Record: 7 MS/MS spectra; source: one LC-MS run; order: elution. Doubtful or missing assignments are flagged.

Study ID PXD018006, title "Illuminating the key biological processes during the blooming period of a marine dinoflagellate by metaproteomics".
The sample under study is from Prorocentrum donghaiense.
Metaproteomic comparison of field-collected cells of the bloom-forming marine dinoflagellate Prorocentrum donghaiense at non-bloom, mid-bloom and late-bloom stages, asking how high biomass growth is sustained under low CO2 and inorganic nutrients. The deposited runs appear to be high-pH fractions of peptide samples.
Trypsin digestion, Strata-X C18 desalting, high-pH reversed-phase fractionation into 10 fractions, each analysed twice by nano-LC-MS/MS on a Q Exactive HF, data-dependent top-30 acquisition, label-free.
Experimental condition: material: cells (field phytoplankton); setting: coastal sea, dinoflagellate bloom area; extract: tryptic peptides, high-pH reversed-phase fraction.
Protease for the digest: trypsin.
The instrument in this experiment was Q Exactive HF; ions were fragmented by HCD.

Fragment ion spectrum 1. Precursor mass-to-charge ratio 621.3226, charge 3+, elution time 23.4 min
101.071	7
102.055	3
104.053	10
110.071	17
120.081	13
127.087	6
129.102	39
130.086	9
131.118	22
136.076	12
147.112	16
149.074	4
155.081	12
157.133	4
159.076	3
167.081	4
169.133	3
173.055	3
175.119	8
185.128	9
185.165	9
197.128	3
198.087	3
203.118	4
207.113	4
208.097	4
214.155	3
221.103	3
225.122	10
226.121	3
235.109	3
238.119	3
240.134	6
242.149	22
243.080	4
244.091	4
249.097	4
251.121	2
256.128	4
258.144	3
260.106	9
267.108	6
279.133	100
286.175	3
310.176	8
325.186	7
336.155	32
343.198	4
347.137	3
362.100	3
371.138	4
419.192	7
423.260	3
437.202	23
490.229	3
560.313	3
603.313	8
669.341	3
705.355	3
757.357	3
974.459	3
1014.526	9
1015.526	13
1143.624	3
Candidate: LQMQSEKPVEEHLYK picked at isotope +3
Probability correct: 90%
Peak annotations: [(101.071, "imm. Q"), (102.055, "imm. E"), (104.053, "imm. M"), (110.071, "imm. H"), (129.102, "y1-H2O"), (130.086, "y1-NH3"), (136.076, "imm. Y"), (147.112, "y1"), (214.155, "a2"), (225.122, "b2-NH3"), (242.149, "b2"), (310.176, "y2"), (347.137, "MQS internal"), (423.260, "y3"), (560.313, "y4"), (705.355, "PVEEHL internal"), (1014.526, "y8"), (1015.526, "y8+i")]

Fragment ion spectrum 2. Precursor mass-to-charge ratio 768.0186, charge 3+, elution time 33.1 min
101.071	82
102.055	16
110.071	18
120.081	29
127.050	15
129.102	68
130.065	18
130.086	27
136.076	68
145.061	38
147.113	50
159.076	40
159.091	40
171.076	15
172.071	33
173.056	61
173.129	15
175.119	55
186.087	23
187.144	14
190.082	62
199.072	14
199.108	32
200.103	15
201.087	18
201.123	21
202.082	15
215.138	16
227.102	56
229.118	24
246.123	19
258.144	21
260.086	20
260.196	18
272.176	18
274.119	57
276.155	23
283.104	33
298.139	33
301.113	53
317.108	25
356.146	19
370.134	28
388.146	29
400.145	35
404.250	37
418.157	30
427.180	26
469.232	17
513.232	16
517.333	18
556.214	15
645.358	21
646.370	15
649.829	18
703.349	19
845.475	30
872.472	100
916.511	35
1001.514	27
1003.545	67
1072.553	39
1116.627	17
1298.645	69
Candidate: DGQSWLDSN[Deamidated]PEAEPEEIKEK
Probability correct: 60%
Close rivals: DGQSWLDSNPEAEPEEIKEK picked at isotope +1 (25%)
Peak annotations (best match): [(101.071, "imm. Q"), (102.055, "imm. E"), (129.102, "y1-H2O"), (130.086, "y1-NH3"), (145.061, "a2"), (147.113, "y1"), (159.091, "imm. W"), (173.056, "b2"), (258.144, "y2-H2O"), (276.155, "y2"), (283.104, "b3-H2O"), (298.139, "PEA internal"), (301.113, "b3"), (356.146, "EPE internal"), (370.134, "b4-H2O"), (388.146, "b4"), (404.250, "y3"), (427.180, "PEAE internal"), (469.232, "PEEI internal"), (517.333, "y4"), (556.214, "b5-H2O"), (646.370, "y5"), (649.829, "y11^2"), (872.472, "y7"), (1001.514, "y8"), (1072.553, "y9"), (1298.645, "y11")]

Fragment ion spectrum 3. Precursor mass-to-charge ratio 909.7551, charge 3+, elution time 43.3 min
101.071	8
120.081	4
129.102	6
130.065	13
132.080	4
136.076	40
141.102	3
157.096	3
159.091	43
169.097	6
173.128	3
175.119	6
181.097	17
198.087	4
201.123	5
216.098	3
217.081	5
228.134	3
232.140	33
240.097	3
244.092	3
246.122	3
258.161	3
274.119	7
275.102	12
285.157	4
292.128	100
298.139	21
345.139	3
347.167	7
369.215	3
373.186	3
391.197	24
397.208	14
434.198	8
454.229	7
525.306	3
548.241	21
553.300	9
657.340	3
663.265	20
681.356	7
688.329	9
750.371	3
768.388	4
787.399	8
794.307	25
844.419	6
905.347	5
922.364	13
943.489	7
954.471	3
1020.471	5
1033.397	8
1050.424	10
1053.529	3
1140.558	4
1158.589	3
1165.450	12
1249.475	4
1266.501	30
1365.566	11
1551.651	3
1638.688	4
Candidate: YQVPAEVGVQSW[Oxidation]VTDQQMDNSDGR picked at isotope +2
Probability correct: 90%
Peak annotations: [(101.071, "imm. Q"), (129.102, "VG-CO internal"), (136.076, "imm. Y"), (141.102, "PA-CO internal"), (157.096, "VG internal"), (159.091, "imm. W"), (169.097, "PA internal"), (173.128, "VT-CO internal"), (175.119, "y1"), (198.087, "QS-H2O internal"), (201.123, "VT internal"), (216.098, "QS internal"), (217.081, "TD internal"), (228.134, "QV internal"), (232.140, "y2"), (244.092, "DQ internal"), (274.119, "b2-H2O"), (275.102, "b2-NH3"), (285.157, "GVQ internal"), (292.128, "b2"), (298.139, "PAE internal"), (345.139, "TDQ internal"), (347.167, "y3"), (373.186, "b3-H2O"), (391.197, "b3"), (397.208, "VPAE internal"), (434.198, "y4"), (454.229, "PAEVG internal"), (548.241, "y5"), (553.300, "PAEVGV internal"), (663.265, "y6"), (688.329, "b6"), (787.399, "b7"), (794.307, "y7"), (844.419, "b8"), (905.347, "y8-NH3"), (922.364, "y8"), (943.489, "b9"), (1033.397, "y9-NH3"), (1050.424, "y9"), (1053.529, "b10-H2O"), (1140.558, "b11-H2O"), (1165.450, "y10"), (1249.475, "y11-NH3"), (1266.501, "y11"), (1365.566, "y12")]

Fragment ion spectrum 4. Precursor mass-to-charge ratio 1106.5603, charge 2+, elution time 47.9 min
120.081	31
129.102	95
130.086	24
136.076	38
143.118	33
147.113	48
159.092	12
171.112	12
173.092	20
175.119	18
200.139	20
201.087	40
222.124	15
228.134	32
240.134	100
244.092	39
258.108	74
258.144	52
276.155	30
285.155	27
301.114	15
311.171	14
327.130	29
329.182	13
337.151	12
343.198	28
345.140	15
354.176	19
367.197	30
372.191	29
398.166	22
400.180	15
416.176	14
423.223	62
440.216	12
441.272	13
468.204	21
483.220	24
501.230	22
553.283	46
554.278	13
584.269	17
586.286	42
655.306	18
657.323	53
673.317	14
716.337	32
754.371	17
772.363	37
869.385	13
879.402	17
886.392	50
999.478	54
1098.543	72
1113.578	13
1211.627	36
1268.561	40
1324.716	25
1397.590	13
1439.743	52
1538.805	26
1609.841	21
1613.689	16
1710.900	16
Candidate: EKNDTALDLIVINDAYFEK picked at isotope +1
Probability correct: 99%
Peak annotations: [(120.081, "imm. F"), (129.102, "y1-H2O"), (130.086, "y1-NH3"), (136.076, "imm. Y"), (147.113, "y1"), (173.092, "TA internal"), (200.139, "IN-CO internal"), (228.134, "IN internal"), (240.134, "b2-H2O"), (258.144, "b2"), (276.155, "y2"), (301.114, "NDA internal"), (354.176, "b3-H2O"), (372.191, "b3"), (423.223, "y3"), (441.272, "DLIV internal"), (586.286, "y4"), (657.323, "y5"), (754.371, "b7-H2O"), (886.392, "y7"), (999.478, "y8"), (1098.543, "y9"), (1113.578, "b10"), (1211.627, "y10"), (1324.716, "y11"), (1439.743, "y12")]

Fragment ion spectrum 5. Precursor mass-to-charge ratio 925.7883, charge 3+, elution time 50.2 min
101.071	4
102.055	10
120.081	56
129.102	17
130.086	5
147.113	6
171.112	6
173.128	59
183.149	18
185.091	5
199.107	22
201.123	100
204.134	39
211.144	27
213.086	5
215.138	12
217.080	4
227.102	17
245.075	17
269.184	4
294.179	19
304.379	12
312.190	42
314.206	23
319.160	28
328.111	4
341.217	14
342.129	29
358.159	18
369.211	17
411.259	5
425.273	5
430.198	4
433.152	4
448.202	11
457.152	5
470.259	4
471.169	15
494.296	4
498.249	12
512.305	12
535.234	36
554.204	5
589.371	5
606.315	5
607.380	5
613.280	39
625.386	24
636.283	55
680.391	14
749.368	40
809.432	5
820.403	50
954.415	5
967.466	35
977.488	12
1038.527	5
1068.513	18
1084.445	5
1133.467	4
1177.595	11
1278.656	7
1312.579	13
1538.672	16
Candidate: unknown

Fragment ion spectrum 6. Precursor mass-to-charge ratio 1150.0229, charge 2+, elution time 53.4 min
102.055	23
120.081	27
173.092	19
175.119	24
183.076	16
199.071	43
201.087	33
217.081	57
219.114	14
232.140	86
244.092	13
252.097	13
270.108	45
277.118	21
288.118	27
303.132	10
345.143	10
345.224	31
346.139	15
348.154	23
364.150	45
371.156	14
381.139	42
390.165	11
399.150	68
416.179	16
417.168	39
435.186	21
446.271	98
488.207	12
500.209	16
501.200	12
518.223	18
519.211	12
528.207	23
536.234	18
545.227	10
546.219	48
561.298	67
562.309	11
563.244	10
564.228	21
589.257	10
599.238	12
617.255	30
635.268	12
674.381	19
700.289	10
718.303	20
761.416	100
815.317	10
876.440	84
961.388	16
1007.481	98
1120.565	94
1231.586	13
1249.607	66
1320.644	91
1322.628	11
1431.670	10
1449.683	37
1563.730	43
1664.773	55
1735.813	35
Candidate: no confident match

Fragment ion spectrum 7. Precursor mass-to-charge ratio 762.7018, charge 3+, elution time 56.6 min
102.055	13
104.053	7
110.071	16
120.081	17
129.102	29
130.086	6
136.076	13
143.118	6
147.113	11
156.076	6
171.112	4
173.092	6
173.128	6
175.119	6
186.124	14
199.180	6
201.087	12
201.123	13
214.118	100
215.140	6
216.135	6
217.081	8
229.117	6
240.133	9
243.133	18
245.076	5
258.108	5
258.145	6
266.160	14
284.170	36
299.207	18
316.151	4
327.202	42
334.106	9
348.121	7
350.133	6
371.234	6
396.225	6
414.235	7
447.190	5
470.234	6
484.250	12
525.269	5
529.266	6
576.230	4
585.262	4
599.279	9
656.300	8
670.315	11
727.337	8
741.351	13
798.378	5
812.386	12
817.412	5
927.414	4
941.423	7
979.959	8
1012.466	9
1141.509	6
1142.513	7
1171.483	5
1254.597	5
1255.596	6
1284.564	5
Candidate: [Carbamyl]-GLISDM[Oxidation]IDKLEAEAAADAEHK
Probability correct: 90%
Peak annotations: [(102.055, "imm. E"), (104.053, "imm. M"), (110.071, "imm. H"), (129.102, "y1-H2O"), (130.086, "y1-NH3"), (147.113, "y1"), (173.092, "EA-CO internal"), (173.128, "IS-CO internal"), (186.124, "a2"), (201.087, "EA internal"), (201.123, "IS internal"), (214.118, "b2"), (215.140, "LE-CO internal"), (229.117, "ID internal"), (243.133, "LE internal"), (258.108, "AAD internal"), (266.160, "y2-H2O"), (284.170, "y2"), (299.207, "a3"), (316.151, "ISD internal"), (327.202, "b3"), (396.225, "b4-H2O"), (414.235, "b4"), (484.250, "y4"), (529.266, "b5"), (599.279, "y5"), (670.315, "y6"), (741.351, "y7"), (812.386, "y8"), (941.423, "y9"), (1012.466, "y10"), (1141.509, "y11"), (1142.513, "y11+i"), (1254.597, "y12"), (1255.596, "y12+i")]